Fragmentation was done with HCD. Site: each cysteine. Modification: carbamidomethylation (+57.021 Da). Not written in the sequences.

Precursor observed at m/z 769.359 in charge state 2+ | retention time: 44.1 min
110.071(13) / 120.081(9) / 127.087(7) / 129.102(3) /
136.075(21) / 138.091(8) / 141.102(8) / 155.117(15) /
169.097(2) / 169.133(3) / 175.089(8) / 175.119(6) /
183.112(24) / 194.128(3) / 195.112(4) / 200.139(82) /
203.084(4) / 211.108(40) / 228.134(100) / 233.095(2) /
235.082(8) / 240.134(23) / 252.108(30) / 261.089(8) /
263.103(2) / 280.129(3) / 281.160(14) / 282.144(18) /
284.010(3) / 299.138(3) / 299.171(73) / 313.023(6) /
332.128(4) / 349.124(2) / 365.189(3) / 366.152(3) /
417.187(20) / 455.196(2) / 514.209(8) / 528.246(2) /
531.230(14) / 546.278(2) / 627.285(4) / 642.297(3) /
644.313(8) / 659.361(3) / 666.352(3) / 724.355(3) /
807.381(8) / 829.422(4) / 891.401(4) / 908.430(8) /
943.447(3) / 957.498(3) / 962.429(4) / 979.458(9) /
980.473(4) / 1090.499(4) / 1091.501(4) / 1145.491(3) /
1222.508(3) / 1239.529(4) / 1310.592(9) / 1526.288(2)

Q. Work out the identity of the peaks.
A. y2 at 280.129, y3 at 417.187, y4 at 531.230, y5 at 644.313, y6 at 807.381, y7 at 908.430, y8 at 979.458, y10 at 1239.529, y11 at 1310.592, b2 at 228.134, b3 at 299.171, y2-NH3 at 263.103, y4-NH3 at 514.209, y5-NH3 at 627.285, y7-NH3 at 891.401, y8-NH3 at 962.429, y9-H2O at 1090.499, y10-NH3 at 1222.508, b2-NH3 at 211.108, b3-H2O at 281.160, b3-NH3 at 282.144, a2 at 200.139, internal AM-CO at 175.089, internal AM at 203.084, internal ME-CO at 233.095, internal NH at 252.108, internal ME at 261.089, internal AME at 332.128, internal NHN at 366.152, immonium H at 110.071, immonium F at 120.081, immonium Y at 136.075, y9-H2O iso1 at 1091.501

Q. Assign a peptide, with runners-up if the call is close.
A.
* NLAMEATYINHNF | very high, 99%

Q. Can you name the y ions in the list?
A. y2, y3, y4, y5, y6, y7, y8, y10 and y11.